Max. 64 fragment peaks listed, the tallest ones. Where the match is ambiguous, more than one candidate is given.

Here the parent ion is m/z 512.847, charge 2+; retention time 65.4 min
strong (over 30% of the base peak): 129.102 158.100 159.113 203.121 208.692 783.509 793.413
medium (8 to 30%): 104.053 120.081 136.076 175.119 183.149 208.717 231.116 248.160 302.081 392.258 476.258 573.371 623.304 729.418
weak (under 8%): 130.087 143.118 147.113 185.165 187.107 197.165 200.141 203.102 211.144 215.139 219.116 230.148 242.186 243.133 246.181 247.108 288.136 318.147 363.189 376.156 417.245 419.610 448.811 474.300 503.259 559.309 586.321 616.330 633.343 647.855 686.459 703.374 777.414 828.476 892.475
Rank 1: KIPIVLVSR, 0.98
Elemental formula: C48H89N13O11
Calculated monoisotopic mass: 1023.6805 Da
Matched intensity: 21%
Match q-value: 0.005
Organism: Liquorilactobacillus hordei
Precursor neutral mass: 1023.679 Da
Order taken from the database: K1-I2, L6-S8
Marked peaks:
m/z 175.119: y1
m/z 242.186: b2
m/z 392.258: y7++
m/z 474.300: y4
m/z 573.371: y5
m/z 686.459: y6
m/z 783.509: y7
Likely co-fragmented peptide: MVGIM[Oxidation]LDTK, charge 2, m/z 512.26; its peaks: y1 147.113, b2 231.116, y2 248.160, b3 288.136, y3 363.189, y5 623.304, y7 793.413, y8 892.475

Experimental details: Sample details: organism: Liquorilactobacillus hordei; strain: TMW 1.1822; material: whole culture cells; treatment: none (single culture); time: 10 hour; medium: water kefir medium. Protease for the digest: trypsin. Instrument: Q Exactive HF, HCD.